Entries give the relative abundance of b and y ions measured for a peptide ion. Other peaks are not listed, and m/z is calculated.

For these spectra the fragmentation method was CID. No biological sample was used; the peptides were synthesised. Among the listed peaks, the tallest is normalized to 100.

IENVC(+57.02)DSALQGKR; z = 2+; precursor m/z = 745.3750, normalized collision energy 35
243.134 6 b2
303.214 2 y2
357.177 19 b3
360.235 16 y3
380.227 1 y7(2+)
437.741 1 y8(2+)
456.245 11 b4
488.294 17 y4
517.756 12 y9(2+)
567.290 12 y10(2+)
601.378 21 y5
616.276 15 b5
624.312 100 y11(2+)
658.319 2 b12(2+)
672.415 11 y6
688.833 26 y12(2+)
731.303 17 b6
759.447 75 y7
818.335 2 b7
874.474 37 y8
889.372 5 b8
1002.456 6 b9
1034.505 95 y9
1130.515 8 b10
1133.573 16 y10
1187.536 2 b11
1247.616 13 y11
1315.631 4 b12
1376.659 1 y12

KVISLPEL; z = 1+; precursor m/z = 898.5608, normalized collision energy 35
261.145 1 y2
341.255 5 b3
358.197 11 y3
428.287 4 b4
471.281 2 y4
541.371 100 b5
558.313 1 y5
638.424 3 b6
671.397 2 y6
767.466 19 b7
770.466 2 y7

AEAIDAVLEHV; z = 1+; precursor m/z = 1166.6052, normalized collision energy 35
384.188 2 y3
385.208 1 b4
497.272 11 y4
500.235 3 b5
571.272 4 b6
596.340 6 y5
667.377 21 y6
670.341 21 b7
782.404 9 y7
783.425 14 b8
895.488 5 y8
912.467 23 b9
966.525 16 y9
1049.526 100 b10